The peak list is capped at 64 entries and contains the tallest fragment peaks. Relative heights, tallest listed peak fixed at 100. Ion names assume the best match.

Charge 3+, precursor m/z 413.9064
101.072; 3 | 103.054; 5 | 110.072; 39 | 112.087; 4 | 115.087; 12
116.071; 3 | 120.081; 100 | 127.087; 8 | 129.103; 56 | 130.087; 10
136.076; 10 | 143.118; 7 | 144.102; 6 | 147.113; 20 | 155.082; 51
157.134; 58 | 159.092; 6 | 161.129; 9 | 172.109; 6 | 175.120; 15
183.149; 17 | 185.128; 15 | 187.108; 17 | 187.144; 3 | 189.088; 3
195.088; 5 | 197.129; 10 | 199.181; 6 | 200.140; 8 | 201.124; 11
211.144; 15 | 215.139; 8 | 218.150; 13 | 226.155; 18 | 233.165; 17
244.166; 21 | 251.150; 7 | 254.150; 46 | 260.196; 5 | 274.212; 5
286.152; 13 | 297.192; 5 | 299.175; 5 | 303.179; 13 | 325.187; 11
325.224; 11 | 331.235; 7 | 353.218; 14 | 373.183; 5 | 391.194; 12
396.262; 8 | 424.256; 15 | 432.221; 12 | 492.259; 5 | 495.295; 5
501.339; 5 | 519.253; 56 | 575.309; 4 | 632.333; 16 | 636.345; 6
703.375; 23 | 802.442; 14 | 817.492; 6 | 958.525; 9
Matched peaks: 101.072 [imm. Q] | 112.087 [imm. R-NH3] | 157.134 [a2] | 185.128 [b2] | 254.150 [internal PGV] | 286.152 [y2-NH3] | 303.179 [y2] | 353.218 [internal PGVV] | 373.183 [internal SER] | 424.256 [internal PGVVA] | 432.221 [y3] | 519.253 [y4] | 632.333 [y5] | 703.375 [y6] | 802.442 [y7] | 958.525 [y9]
Proposed peptide: ALPGVVALSERQ (confident, 99%)
Mods: none; Precursor error: -0.7 ppm

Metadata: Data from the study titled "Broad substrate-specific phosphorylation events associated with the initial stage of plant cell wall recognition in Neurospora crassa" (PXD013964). Taxon: Neurospora crassa. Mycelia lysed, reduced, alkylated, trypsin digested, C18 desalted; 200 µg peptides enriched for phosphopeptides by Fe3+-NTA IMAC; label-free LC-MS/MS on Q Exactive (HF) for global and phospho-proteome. Proteolysis: trypsin.